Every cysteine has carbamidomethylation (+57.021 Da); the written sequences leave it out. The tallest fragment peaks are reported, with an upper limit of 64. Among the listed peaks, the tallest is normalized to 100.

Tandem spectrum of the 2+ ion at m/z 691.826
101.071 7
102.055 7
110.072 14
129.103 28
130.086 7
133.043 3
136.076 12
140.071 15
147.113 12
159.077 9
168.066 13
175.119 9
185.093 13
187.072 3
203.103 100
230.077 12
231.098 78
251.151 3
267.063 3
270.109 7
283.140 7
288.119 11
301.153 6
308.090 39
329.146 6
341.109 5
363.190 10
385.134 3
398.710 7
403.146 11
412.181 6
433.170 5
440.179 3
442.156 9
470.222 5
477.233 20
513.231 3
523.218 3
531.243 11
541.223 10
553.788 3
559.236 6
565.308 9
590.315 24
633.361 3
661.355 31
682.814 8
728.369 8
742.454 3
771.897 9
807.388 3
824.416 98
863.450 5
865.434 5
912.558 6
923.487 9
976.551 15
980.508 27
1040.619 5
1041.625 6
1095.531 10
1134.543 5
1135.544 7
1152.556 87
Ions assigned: 102.055 is imm. E; 129.103 is y(1)-H2O; 130.086 is y(1)-NH3; 136.076 is imm. Y; 147.113 is y(1); 159.077 is internal EG-CO; 187.072 is internal EG; 203.103 is a(2); 230.077 is internal GDG; 231.098 is b(2); 270.109 is b(3)-H2O; 288.119 is b(3); 329.146 is internal GDGV; 363.190 is y(3); 385.134 is b(4)-H2O; 403.146 is b(4); 442.156 is b(5)-H2O; 477.233 is y(4); 531.243 is a(6); 541.223 is b(6)-H2O; 559.236 is b(6); 590.315 is y(5); 661.355 is y(6); 682.814 is p-H2O²⁺; 807.388 is y(7)-NH3; 824.416 is y(7); 923.487 is y(8); 980.508 is y(9); 1095.531 is y(10); 1134.543 is y(11)-H2O; 1135.544 is y(11)-H2O isotope; 1152.556 is y(11)
Assignment: TEGDGVYALNSEK
Certainty: 99%
Explained intensity: 73%
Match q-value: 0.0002
Species: Oryctolagus cuniculus
Precursor neutral mass: 1381.637 Da

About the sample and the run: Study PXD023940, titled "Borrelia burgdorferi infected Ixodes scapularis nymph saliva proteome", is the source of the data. Experimental condition: organism: Ixodes scapularis; material: saliva. The peptides result from digestion with trypsin. The instrument was Q Exactive.